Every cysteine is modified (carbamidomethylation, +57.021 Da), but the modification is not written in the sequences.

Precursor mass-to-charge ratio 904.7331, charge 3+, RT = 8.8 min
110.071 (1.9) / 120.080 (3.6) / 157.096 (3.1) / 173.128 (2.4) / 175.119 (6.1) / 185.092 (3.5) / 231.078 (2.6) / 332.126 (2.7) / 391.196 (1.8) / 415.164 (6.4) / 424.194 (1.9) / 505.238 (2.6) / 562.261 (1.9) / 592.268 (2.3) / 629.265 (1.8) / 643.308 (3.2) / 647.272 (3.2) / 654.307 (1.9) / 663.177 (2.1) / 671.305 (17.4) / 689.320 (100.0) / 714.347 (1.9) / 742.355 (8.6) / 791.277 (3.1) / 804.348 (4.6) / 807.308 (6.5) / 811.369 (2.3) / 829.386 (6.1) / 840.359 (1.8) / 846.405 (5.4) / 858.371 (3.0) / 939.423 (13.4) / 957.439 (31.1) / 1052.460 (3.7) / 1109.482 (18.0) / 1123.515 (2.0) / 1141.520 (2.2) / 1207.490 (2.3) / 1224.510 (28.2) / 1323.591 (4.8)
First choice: VGETFHASQPSM(+15.99)TVDGFTDPSNSER
Reliability: 99%
Theoretical neutral mass: 2711.1769 Da
Matched intensity: 87%
Cleavages seen: 16 of 24
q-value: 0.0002
Observed mass: 2711.177 Da
Interpreted peaks: 110.071 imm. H; 120.080 imm. F; 157.096 b2+; 175.119 y1+; 185.092 internal PS; 332.126 internal PSM(+15.99); 391.196 y3+; 424.194 internal HASQ; 505.238 y4+; 562.261 b11-H2O++; 592.268 y5+; 647.272 internal PSM(+15.99)TVD; 671.305 b6+; 689.320 y6+; 742.355 b7+; 804.348 y7+; 811.369 b8-H2O+; 829.386 b8+; 939.423 b9-H2O+; 957.439 b9+; 1052.460 y9+; 1109.482 y10+; 1123.515 b11-H2O+; 1141.520 b11+; 1207.490 y11-NH3+; 1224.510 y11+; 1323.591 y12+

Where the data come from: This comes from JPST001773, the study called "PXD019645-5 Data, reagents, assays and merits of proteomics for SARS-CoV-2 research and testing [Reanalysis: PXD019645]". The proteins underwent trypsin digestion. The data come from Orbitrap Fusion Lumos.